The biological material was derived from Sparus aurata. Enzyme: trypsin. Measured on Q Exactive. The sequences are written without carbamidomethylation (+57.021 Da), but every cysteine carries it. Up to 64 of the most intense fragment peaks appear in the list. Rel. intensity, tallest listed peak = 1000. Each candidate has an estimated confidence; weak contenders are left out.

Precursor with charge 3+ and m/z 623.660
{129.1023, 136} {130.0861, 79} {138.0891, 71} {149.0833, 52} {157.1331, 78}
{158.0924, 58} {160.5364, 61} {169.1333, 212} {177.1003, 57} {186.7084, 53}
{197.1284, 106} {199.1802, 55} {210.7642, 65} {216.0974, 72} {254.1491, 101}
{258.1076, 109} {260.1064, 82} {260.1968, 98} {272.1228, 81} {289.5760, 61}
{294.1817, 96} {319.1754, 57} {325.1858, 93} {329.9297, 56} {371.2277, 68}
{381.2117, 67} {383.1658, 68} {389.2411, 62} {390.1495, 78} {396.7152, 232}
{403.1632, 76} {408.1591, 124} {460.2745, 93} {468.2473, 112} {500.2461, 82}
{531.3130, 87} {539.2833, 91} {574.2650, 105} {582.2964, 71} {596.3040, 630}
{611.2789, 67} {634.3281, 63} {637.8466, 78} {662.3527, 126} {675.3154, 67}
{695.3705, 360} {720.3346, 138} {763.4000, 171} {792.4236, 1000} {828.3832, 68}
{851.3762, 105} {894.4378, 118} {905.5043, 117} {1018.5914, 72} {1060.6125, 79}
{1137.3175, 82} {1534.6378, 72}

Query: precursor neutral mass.
1867.958 Da, calculated as (m/z − 1.00728) × 3.

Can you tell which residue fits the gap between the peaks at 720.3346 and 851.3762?
The spacing comes out at 131.0416. That corresponds to methionine (M), residue mass 131.0405.

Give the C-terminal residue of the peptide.
K (lysine).

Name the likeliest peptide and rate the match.
LAMQEFMILPVGASSFK
Reliability: almost certain, 99%

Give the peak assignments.
129.1023	y1-H2O
130.0861	y1-NH3
157.1331	a2
169.1333	int(PV-CO)
197.1284	int(PV)
216.0974	int(GAS)
254.1491	int(PVG)
258.1076	int(QE)
260.1064	int(MQ)
294.1817	y2
325.1858	int(PVGA)
381.2117	y3
390.1495	int(EFM-H2O)
396.7152	y8++
408.1591	int(EFM)
468.2473	y4
539.2833	y5
596.3040	y6
695.3705	y7
720.3346	b6
792.4236	y8
851.3762	b7
905.5043	y9
1018.5914	y10
Likely also present: NATNVEQAFMTMAAEIK, charge 3, m/z 623.63; its peaks: y2 260.1968, y3 389.2411, y4 460.2745, b5 500.2461, y5 531.3130, y6 662.3527, y7 763.4000, b8 828.3832, y8 894.4378